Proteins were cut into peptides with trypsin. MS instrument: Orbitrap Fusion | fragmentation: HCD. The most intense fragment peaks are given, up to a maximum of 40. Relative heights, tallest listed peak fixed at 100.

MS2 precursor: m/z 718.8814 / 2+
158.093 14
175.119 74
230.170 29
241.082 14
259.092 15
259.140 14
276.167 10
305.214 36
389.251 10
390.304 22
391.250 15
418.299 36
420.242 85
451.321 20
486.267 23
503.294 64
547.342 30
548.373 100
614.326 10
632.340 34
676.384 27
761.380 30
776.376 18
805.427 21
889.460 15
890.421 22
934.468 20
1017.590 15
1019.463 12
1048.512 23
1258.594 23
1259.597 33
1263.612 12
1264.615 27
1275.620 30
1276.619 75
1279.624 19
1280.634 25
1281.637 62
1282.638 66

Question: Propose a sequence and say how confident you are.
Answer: [+304.2071]-LEEEENLTR 0.99

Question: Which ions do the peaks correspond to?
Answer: y1 = 175.119, y4 = 503.294, b1 = 418.299, tag ion = 305.214, y5 = 632.340, y6 = 761.380, b2 = 547.342, b3 = 676.384, b6 = 1048.512, y4-NH3 = 486.267, y7 = 890.421, a1 = 390.304, b4 = 805.427, b5 = 934.468, internal-EE = 259.092, internal-EE-H2O = 241.082, y2-NH3 = 259.140, y1-NH3 = 158.093, y8 = 1019.463, y2 = 276.167, y5-H2O = 614.326, y3 = 389.251

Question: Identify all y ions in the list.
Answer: y1, y2, y3, y4, y5, y6, y7 and y8.

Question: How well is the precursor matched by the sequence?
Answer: Theoretical m/z 718.8812; mass error +0.2 ppm.